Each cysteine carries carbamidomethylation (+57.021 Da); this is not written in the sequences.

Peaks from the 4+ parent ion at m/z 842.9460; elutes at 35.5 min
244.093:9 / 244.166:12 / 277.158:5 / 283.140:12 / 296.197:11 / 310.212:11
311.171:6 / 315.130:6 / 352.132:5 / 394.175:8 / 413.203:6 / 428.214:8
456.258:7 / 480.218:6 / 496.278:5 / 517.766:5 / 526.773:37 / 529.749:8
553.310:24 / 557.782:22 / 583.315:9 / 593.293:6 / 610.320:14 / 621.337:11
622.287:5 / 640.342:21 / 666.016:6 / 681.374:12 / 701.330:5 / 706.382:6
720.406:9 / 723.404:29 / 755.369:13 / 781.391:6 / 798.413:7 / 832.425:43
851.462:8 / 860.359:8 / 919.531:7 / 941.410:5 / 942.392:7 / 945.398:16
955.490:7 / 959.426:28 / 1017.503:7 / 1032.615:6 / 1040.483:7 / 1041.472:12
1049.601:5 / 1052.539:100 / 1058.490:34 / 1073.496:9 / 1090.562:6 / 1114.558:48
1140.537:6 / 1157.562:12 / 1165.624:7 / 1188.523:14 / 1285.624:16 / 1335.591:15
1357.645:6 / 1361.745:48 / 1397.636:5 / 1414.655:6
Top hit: ATMAQNENVVVQPVVAENIPVIPLSDSPPPSR (90%)
Modifications: none
Elemental formula: C147H242N40O48S
Error: +3.1 ppm
Protein match: NK-tumor recognition protein (NKTR, P30414)
Residues whose order the peaks leave open: A1-N8, P13-I19, P20-V21, L24-S25, P29-R32
Peak assignments: 244.093 -> NE internal | 277.158 -> y5++ | 296.197 -> PVV internal | 310.212 -> IPV internal | 315.130 -> AEN internal | 413.203 -> PLSD internal | 428.214 -> AENI internal | 456.258 -> y4 | 496.278 -> PVVAE internal | 517.766 -> y10-H2O++ | 526.773 -> y10++ | 553.310 -> y5 | 583.315 -> y11++ | 610.320 -> PVVAEN internal | 640.342 -> y6 | 681.374 -> y13++ | 755.369 -> y7 | 860.359 -> b8 | 941.410 -> b9-H2O | 942.392 -> b9-NH3 | 955.490 -> y9 | 959.426 -> b9 | 1040.483 -> b10-H2O | 1041.472 -> b10-NH3 | 1052.539 -> y10 | 1058.490 -> b10 | 1140.537 -> b11-NH3 | 1157.562 -> b11 | 1165.624 -> y11 | 1285.624 -> b12 | 1361.745 -> y13

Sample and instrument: In terms of species, the sample is from Homo sapiens. The protease here was trypsin. Fragmentation technique: HCD.